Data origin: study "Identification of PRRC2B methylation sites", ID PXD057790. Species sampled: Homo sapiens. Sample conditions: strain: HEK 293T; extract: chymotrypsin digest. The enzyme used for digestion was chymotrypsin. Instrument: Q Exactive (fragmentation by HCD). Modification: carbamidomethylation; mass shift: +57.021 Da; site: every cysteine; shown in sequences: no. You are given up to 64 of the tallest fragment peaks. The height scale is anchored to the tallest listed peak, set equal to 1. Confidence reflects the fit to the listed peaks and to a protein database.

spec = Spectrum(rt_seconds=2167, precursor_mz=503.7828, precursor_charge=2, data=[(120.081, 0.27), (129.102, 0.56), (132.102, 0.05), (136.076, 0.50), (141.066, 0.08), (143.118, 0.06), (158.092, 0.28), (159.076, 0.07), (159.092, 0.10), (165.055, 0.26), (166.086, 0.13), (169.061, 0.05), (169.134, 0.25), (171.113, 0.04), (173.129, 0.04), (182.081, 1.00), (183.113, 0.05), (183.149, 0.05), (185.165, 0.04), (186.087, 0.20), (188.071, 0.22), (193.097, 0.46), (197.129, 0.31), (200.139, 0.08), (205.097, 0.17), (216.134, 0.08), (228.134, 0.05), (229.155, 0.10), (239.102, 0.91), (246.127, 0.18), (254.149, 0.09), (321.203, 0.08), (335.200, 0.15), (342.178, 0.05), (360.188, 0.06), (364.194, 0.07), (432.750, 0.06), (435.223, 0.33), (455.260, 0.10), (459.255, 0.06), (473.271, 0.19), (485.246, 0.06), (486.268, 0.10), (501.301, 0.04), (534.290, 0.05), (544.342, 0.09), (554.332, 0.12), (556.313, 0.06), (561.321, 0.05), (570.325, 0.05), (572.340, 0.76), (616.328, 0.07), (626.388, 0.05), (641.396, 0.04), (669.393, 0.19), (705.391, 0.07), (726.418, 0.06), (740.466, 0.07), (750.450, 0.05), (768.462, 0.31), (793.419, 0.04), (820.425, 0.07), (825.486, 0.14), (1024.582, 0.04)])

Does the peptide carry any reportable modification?
Negative.

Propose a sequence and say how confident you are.
GSSKLVPVGY [almost certain, 99%]

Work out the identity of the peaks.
[(136.076, "immonium Y"), (169.134, "int. VP-CO"), (182.081, "y1+"), (197.129, "int. VP"), (216.134, "int. SK"), (228.134, "b5-H2O++"), (239.102, "y2+"), (254.149, "int. PVG"), (335.200, "b7++"), (342.178, "b4-H2O+"), (360.188, "b4+"), (435.223, "y4+"), (455.260, "b5-H2O+"), (473.271, "b5+"), (534.290, "y5+"), (544.342, "a6+"), (554.332, "b6-H2O+"), (572.340, "b6+"), (641.396, "a7+"), (669.393, "b7+"), (740.466, "a8+"), (750.450, "b8-H2O+"), (768.462, "b8+"), (825.486, "b9+")]

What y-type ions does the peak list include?
y1, y2, y4 and y5.

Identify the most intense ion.
m/z 182.081, ion y1+, the last residue (Y), charge 1+.

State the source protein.
Elongation factor 1-beta (EEF1B2, P24534), residues 173 to 182.

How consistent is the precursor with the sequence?
Taking 503.7820 as the calculated m/z, the error equals +1.5 ppm.